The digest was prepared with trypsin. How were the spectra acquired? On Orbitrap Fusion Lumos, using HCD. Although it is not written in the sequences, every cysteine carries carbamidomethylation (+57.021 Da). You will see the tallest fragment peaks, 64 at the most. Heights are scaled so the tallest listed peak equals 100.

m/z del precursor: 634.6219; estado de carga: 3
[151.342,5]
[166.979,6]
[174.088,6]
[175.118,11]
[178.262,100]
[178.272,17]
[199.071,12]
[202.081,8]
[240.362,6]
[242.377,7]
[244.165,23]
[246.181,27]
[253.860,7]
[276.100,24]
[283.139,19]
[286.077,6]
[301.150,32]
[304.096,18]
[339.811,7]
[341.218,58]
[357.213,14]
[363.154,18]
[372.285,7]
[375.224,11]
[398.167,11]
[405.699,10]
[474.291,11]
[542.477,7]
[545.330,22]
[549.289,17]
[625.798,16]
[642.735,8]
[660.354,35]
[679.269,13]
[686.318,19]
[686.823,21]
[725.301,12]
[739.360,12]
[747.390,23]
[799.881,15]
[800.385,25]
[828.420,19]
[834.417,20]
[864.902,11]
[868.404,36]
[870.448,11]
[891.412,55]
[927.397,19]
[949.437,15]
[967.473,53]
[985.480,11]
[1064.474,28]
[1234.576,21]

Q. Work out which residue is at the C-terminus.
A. Lysine, written K.

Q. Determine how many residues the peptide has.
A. 17 residues long.

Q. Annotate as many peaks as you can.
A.
ion	m/z
y2	246.181
y3	375.224
y4	474.291
y5	545.330
y6	660.354
y7	747.390
y8	834.417
y9	949.437
y10	1064.474
y12	1234.576
y13^2	686.318
y15^2	799.881
b2	304.096
b6	725.301
b6^2	363.154
b12^2	679.269
y3-H2O	357.213
a2	276.100
y13^2 13C	686.823
y15^2 13C	800.385

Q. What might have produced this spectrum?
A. CE[+14.0157]VQHGIDDSSDAVEVK
Confidence in the match: fairly confident, 90%

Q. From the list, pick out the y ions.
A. y2, y3, y4, y5, y6, y7, y8, y9, y10, y12, y13 and y15.

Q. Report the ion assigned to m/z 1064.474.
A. The annotation at m/z 1064.474 is y10, which stands for the last 10 residues (DDSSDAVEVK), charge 1+.

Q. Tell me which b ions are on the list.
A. b2, b6 and b12.

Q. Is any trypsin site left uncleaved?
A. Zero missed sites.